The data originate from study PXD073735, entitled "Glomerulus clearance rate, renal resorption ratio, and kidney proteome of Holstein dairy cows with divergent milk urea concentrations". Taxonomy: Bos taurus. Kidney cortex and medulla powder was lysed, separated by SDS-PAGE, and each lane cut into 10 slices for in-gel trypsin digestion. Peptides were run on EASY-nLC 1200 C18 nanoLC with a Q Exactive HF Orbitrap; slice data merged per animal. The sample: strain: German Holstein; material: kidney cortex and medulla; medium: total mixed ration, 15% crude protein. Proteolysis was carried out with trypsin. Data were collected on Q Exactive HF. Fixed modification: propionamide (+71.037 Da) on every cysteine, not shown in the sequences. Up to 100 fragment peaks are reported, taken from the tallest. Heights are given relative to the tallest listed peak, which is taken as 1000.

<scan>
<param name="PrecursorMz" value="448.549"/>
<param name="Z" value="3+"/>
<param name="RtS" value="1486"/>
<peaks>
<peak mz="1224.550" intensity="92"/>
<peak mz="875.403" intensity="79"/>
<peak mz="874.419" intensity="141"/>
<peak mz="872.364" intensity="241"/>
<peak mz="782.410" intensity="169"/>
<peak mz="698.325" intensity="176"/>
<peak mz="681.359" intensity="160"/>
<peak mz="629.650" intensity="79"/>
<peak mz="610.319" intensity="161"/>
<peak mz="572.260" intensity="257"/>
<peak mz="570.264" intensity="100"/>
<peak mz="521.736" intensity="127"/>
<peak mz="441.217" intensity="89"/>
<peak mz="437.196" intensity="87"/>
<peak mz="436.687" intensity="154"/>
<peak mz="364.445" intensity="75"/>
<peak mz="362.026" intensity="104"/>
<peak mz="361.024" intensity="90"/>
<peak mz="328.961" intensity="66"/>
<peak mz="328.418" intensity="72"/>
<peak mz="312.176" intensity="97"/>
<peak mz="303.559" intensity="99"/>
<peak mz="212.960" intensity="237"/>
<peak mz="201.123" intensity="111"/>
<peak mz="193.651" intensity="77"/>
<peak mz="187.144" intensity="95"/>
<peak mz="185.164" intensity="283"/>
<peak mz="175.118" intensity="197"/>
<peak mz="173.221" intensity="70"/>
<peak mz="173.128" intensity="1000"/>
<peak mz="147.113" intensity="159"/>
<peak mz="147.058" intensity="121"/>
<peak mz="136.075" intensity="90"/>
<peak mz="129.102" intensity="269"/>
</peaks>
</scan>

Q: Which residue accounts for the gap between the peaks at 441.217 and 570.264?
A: The gap equals 129.047 and corresponds to glutamate (E), which has a residue mass of 129.043.

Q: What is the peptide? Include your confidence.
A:
#1 SITGLCQEEHR 99%

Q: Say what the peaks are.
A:
173.128	a2
572.260	y9^2
872.364	y6
175.118	y1
698.325	y5
436.687	y6^2
521.736	y8^2
201.123	b2
570.264	y4
312.176	y2
441.217	y3

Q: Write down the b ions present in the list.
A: b2.

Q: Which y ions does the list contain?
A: y1, y2, y3, y4, y5, y6, y8 and y9.

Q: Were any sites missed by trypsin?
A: Zero missed sites.